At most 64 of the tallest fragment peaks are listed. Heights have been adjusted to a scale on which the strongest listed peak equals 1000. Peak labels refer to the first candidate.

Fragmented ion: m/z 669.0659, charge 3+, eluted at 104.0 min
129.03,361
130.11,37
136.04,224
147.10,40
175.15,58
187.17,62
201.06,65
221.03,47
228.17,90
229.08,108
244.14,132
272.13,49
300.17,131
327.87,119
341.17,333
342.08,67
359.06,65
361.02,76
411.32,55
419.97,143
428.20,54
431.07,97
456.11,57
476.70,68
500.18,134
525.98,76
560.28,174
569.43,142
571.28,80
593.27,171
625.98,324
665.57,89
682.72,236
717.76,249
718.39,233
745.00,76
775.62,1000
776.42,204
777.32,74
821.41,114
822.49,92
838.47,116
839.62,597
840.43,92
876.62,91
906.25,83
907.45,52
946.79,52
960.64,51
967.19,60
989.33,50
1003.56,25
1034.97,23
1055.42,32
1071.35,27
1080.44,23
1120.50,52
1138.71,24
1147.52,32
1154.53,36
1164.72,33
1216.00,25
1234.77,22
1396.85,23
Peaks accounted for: 175.15 y1 +R; 272.13 y2 +P; 838.47 y7; 419.97 y7 2+; 525.98 y9 2+ +VL; 569.43 y10 2+ +S; 625.98 y11 2+ +L; 682.72 y12 2+ +L; 717.76 y13 2+ +A; 775.62 y14 2+ +D; 839.62 y15 2+ +K; 593.27 y16 3+ +V; 946.79 y17 2+ +D; 229.08 b2 +[Acetyl]-AD; 327.87 b3 +V; 456.11 b4 +K; 571.28 b5 +D; 821.41 y7-NH3; 201.06 a2; 300.17 a3; 428.20 a4; 560.28 y15 3+ or y10-H2O 2+
Top candidate: [Acetyl]-ADVKDALLSVLPTIRVPR
Posterior probability: 99%
PTMs: acetylation on the N-terminus
Elemental formula: C90H157N25O26
Monoisotopic mass: 2004.1732 Da
Backbone bonds with an ion: 12 of 17

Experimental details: The origin of the sample is Xenopus laevis. Conditions of this sample: material: egg extract; extract: biotinylated H3.3 N-terminal tail peptide pull-down, streptavidin beads. Protein digestion was performed with trypsin. For these measurements the instrument was Orbitrap Fusion and fragmentation was done by HCD. The fragment scans are low resolution (about ±0.5 m/z).